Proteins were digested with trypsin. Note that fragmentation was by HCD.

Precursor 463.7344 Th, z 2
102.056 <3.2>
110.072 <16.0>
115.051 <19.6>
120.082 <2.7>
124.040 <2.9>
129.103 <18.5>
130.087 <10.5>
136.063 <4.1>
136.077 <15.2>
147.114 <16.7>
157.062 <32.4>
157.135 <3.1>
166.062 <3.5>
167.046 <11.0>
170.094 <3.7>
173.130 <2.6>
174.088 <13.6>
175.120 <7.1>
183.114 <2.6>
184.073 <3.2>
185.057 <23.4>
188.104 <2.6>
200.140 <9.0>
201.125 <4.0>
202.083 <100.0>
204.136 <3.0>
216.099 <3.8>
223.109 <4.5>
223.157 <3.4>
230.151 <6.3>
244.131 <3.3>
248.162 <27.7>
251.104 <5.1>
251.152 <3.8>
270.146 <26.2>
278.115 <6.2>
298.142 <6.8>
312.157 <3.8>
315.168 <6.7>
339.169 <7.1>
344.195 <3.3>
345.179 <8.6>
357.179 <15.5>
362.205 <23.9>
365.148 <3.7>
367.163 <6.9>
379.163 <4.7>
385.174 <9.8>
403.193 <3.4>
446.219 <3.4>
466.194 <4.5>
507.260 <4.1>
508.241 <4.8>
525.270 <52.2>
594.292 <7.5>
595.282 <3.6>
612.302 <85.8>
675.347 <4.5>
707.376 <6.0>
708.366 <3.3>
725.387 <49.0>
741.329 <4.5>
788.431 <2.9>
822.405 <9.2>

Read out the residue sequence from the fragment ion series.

The 2+ precursor ion, m/z 463.7344, has neutral mass 925.454 Da.

Beginning at water plus a proton (19.018), read the y ions from the C-terminus:
y1 147.114: +128.096 = K
y2 248.162: +101.048 = T
y3 362.205: +114.043 = N
y4 525.270: +163.065 = Y
y5 612.302: +87.032 = S
y6 725.387: +113.085 = L/I
Between the last y ion and the whole peptide (MH+): 201.07 = a gap (could be N + S, in either order)

From the N-terminus, the b series, with one proton (1.007) as its origin:
b2 202.083: +201.076 = a gap (could be N + S, in either order)
b3 315.168: +113.085 = L/I

Sequence with mass gaps: [201.076 Da]LSYNTK. Leu and Ile weigh the same, so both are written L.

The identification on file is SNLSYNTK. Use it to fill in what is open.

201.076 Da is SN, whose residues add up to 201.075.
Peptide mass: 925.451 Da (calculated).

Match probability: 99%
Fragment assignments: 147.114 [y1], 248.162 [y2], 362.205 [y3], 525.270 [y4], 612.302 [y5], 725.387 [y6], 202.083 [b2], 315.168 [b3], 129.103 [y1-H2O], 130.087 [y1-NH3], 230.151 [y2-H2O], 344.195 [y3-H2O], 345.179 [y3-NH3], 507.260 [y4-H2O], 508.241 [y4-NH3], 594.292 [y5-H2O], 707.376 [y6-H2O], 708.366 [y6-NH3], 822.405 [y7-NH3], 184.073 [b2-H2O], 185.057 [b2-NH3], 298.142 [b3-NH3], 385.174 [b4-NH3], 174.088 [a2], 173.130 [LS-CO internal], 183.114 [LS-H2O internal], 188.104 [NT-CO internal], 201.125 [LS internal], 216.099 [NT internal], 223.109 [SY-CO internal], 251.104 [SY internal], 278.115 [YN internal], 365.148 [SYN internal], 379.163 [YNT internal], 466.194 [SYNT internal], 136.077 [imm(Y)]